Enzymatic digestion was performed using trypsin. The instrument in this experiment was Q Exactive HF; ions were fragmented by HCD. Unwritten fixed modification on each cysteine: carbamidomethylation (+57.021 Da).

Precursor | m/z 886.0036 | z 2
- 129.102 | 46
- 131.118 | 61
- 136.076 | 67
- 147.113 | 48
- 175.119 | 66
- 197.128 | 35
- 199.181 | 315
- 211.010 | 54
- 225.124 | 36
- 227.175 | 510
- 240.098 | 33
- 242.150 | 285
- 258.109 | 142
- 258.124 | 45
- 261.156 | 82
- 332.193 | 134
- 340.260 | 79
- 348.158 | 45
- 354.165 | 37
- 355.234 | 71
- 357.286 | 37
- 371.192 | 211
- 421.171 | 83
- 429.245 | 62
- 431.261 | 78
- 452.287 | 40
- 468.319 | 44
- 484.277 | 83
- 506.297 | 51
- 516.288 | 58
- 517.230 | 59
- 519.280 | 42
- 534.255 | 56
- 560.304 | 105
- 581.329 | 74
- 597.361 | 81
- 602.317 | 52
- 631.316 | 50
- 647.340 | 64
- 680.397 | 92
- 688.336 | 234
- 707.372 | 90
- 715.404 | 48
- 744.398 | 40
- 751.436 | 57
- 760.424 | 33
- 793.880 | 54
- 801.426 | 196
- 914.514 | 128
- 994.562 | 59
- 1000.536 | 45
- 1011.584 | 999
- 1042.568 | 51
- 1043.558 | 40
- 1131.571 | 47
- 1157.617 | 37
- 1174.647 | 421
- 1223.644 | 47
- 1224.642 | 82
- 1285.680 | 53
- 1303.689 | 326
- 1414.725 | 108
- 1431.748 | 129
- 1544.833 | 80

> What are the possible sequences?
LLLQEYPLLQEVANK
Probability: 99%
Also possible: none close

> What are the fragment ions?
129.10: y1-H2O
136.08: Y immonium
147.11: y1
199.18: a2
227.18: b2
240.10: internal QE-H2O
242.15: internal LQ
258.11: internal QE
261.16: y2
332.19: y3
340.26: b3
355.23: internal LLQ
371.19: internal LQE
421.17: internal QEY
431.26: y4
452.29: internal PLLQ
468.32: b4
484.28: internal LLQE
506.30: y9 2+
534.26: internal LQEY
560.30: y5
581.33: internal PLLQE
597.36: b5
680.40: internal PLLQEV
707.37: y12-H2O 2+
760.42: b6
994.56: y9-NH3
1011.58: y9
1157.62: y10-NH3
1174.65: y10
1285.68: y11-H2O
1303.69: y11
1414.73: y12-NH3
1431.75: y12
1544.83: y13

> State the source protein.
Low-affinity Na(+)/H(+) antiporter NhaS1 (nhaS1, P73863), residues 470 to 484.

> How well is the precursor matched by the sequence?
Taking 886.0036 as the calculated m/z, the error equals -0.1 ppm.